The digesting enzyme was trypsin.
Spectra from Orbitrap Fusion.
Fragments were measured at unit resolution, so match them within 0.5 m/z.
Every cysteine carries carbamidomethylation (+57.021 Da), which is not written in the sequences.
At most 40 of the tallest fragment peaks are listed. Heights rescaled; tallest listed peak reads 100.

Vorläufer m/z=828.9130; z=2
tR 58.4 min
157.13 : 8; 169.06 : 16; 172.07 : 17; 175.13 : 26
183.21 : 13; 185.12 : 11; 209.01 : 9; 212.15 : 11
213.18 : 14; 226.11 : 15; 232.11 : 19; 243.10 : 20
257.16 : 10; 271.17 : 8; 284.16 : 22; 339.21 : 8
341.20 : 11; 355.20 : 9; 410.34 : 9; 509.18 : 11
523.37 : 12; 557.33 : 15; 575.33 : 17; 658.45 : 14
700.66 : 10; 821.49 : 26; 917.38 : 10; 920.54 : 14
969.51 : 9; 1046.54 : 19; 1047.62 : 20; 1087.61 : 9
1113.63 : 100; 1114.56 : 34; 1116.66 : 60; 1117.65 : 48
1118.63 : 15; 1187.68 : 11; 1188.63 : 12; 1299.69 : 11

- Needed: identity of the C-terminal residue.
  Arginine, symbol R.

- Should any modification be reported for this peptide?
  No modification to report.

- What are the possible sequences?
  GNVSSVPVNLDVEDGR
Match confidence: 0.99

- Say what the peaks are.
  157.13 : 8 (y1-18); 169.06 : 16 (unknown); 172.07 : 17 (b2); 175.13 : 26 (y1)
183.21 : 13 (unknown); 185.12 : 11 (unknown); 209.01 : 9 (unknown); 212.15 : 11 (unknown)
213.18 : 14 (unknown); 226.11 : 15 (unknown); 232.11 : 19 (y2); 243.10 : 20 (a3)
257.16 : 10 (unknown); 271.17 : 8 (b3); 284.16 : 22 (unknown); 339.21 : 8 (unknown)
341.20 : 11 (b4-17); 355.20 : 9 (unknown); 410.34 : 9 (unknown); 509.18 : 11 (unknown)
523.37 : 12 (unknown); 557.33 : 15 (y5-18 or y10^2); 575.33 : 17 (y5); 658.45 : 14 (unknown)
700.66 : 10 (unknown); 821.49 : 26 (unknown); 917.38 : 10 (y8); 920.54 : 14 (unknown)
969.51 : 9 (unknown); 1046.54 : 19 (unknown); 1047.62 : 20 (unknown); 1087.61 : 9 (unknown)
1113.63 : 100 (y10); 1114.56 : 34 (y10 iso1); 1116.66 : 60 (unknown); 1117.65 : 48 (unknown)
1118.63 : 15 (unknown); 1187.68 : 11 (unknown); 1188.63 : 12 (unknown); 1299.69 : 11 (y12)

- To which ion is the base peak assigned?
  m/z 1113.63 represents y10, namely the last 10 residues (PVNLDVEDGR), charge 1+.